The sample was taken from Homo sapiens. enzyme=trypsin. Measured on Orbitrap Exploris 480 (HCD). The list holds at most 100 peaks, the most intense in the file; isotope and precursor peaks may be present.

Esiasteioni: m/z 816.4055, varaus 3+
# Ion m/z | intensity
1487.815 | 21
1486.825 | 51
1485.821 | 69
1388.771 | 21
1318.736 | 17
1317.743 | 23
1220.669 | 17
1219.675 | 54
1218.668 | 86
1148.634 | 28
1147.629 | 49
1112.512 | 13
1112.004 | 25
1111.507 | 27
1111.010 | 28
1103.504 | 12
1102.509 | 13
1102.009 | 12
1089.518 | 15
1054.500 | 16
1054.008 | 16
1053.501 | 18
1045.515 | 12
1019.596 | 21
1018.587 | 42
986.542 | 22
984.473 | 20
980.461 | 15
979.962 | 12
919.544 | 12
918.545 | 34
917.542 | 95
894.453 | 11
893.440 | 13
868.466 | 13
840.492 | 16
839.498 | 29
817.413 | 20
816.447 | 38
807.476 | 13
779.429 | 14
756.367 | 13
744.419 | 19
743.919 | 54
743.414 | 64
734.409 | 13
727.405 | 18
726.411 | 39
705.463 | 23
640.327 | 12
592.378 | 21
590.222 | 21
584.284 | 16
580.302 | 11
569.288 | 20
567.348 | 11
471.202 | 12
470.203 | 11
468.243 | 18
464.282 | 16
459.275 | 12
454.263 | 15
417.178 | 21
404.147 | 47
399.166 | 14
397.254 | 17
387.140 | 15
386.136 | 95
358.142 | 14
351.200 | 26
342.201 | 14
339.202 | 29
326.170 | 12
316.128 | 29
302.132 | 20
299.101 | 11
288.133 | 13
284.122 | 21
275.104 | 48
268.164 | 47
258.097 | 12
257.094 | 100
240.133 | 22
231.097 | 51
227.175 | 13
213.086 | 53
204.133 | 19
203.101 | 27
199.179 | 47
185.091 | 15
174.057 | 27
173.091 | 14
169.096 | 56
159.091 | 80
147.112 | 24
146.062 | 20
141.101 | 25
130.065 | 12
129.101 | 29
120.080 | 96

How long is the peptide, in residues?
The peptide is 22 residues long.

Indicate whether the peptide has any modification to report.
Yes, the following: acetylation on the N-terminus.

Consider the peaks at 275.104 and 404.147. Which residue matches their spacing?
Here the gap is 129.043, a match for glutamate (E) with its residue mass of 129.043.

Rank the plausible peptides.
[Acetyl]-MTEWETAAPAVAETPDIKLFGK (high, 99%)

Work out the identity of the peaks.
[(147.112, "y1"), (204.133, "y2"), (351.200, "y3"), (464.282, "y4"), (592.378, "y5"), (705.463, "y6"), (917.542, "y8"), (459.275, "y8^2"), (1018.587, "y9"), (1147.629, "y10"), (1218.668, "y11"), (1317.743, "y12"), (1388.771, "y13"), (1485.821, "y14"), (743.414, "y14^2"), (174.057, "b1"), (275.104, "b2"), (404.147, "b3"), (590.222, "b4"), (129.101, "y1-H2O"), (734.409, "y14-H2O^2"), (257.094, "b2-H2O"), (386.136, "b3-H2O"), (146.062, "a1"), (141.101, "AP-CO internal"), (169.096, "AP internal"), (173.091, "TA internal"), (185.091, "PD-CO internal"), (203.101, "TE-CO internal"), (213.086, "PD internal"), (231.097, "TE internal"), (240.133, "AAP internal"), (268.164, "PAV internal"), (284.122, "ETA-H2O internal"), (288.133, "EW-CO internal"), (302.132, "ETA internal"), (316.128, "EW internal"), (326.170, "PDI internal"), (339.202, "APAV internal"), (399.166, "TEW-H2O internal"), (417.178, "TEW internal"), (454.263, "PDIK internal"), (468.243, "PAVAE internal"), (567.348, "PDIKL internal"), (569.288, "PAVAET internal"), (120.080, "immonium F"), (159.091, "immonium W"), (258.097, "b2-H2O+i"), (387.140, "b3-H2O+i"), (743.919, "y14^2+i"), (744.419, "y14^2+2i"), (918.545, "y8+i"), (919.544, "y8+2i"), (1019.596, "y9+i"), (1148.634, "y10+i"), (1219.675, "y11+i"), (1220.669, "y11+2i"), (1318.736, "y12+i"), (1486.825, "y14+i")]

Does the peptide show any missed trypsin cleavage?
Missed cleavages: 1; C-terminal to K18.